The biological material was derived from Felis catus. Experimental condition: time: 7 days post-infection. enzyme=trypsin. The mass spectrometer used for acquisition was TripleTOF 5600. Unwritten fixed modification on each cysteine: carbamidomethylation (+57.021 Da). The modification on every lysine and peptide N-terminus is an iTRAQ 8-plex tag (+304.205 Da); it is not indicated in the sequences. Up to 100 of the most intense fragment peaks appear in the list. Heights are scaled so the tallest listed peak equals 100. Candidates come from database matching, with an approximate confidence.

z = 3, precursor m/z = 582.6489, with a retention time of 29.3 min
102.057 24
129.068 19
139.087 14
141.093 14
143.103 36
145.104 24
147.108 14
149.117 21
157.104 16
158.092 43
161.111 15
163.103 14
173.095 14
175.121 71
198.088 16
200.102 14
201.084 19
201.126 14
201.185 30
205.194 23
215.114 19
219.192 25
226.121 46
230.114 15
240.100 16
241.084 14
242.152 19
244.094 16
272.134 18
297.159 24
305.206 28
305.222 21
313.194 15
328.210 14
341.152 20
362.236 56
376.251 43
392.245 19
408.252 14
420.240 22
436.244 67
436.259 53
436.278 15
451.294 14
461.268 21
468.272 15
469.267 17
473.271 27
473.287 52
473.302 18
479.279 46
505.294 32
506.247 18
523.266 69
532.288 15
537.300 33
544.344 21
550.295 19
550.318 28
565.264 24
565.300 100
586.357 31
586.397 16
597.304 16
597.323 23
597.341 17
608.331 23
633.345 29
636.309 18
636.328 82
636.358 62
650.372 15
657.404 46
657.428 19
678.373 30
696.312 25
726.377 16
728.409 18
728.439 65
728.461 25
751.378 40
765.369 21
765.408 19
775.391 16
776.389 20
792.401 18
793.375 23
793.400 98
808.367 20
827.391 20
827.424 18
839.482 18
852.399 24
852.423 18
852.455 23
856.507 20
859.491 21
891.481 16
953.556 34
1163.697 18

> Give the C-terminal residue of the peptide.
Arginine (R)

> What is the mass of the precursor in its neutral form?
By the relation M = (m/z − 1.00728) × 3, M is 1744.925 Da.

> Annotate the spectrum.
793.400 b5, 175.121 y1, 728.439 y8, 473.287 y5, 479.279 b2, 657.404 y7, 158.092 y1-NH3, 953.556 y10, 586.357 y6, 678.373 b4, 550.318 b3, 297.159 internal PQA, 420.240 y9-NH3++, 461.268 b2-H2O, 856.507 y9, 215.114 y2-NH3, 242.152 internal ALG, 392.245 b1, 765.408 a5, 839.482 y9-NH3, 775.391 b5-H2O

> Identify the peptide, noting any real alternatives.
SSAQDPQAALGALGR
Confidence in the match: 99%